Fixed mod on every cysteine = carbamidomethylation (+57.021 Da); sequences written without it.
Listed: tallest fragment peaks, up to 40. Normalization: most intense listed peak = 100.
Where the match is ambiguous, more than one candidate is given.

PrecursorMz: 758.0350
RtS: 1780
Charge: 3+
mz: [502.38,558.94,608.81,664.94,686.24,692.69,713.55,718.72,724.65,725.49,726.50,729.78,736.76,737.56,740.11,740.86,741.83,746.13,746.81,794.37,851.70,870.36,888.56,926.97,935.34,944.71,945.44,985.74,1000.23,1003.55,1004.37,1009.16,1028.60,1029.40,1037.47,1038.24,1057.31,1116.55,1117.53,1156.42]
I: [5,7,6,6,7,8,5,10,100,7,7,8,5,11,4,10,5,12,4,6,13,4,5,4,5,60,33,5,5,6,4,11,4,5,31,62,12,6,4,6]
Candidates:
* TPGEGEDEEIVLDENKLAEGK	99%
Modifications: none; Chemical formula: C95H154N24O40; Error: +3.4 ppm; Explained intensity: 58%; Bond coverage: 12 of 20; Protein: Prolyl endopeptidase (Tb11.52.0003, Q382P7); Protein positions: 124-144; Protein's organism: Trypanosoma brucei; Neutral mass: 2271.083 Da
Fragment matches: y9++ (502.38) | y10++ (558.94) | y12++ (664.94) | b7+ (686.24) | y20-H2O+++ or y20-NH3+++ (718.72) | y20+++ (724.65) | y13++ (729.78) | y15++ (851.70) | y8+ (888.56) | y17++ (944.71) | y9+ (1003.55) | y9+ iso1 (1004.37) | y18++ (1009.16) | y19++ (1037.47) | b10+ (1057.31) | y10+ (1116.55) | y10+ iso1 (1117.53) | b11+ (1156.42)

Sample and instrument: The sample analysed here came from Trypanosoma brucei. Cell lysate passed over TbUMSBP2 affinity column; high-salt eluates separated by SDS-PAGE, bands excised and trypsin-digested; peptides analysed by LC-MS/MS on LTQ Orbitrap. The sample was digested using trypsin. For these measurements the instrument was LTQ Orbitrap and fragmentation was done by CID. Expect fragment mass errors of up to 0.5 m/z.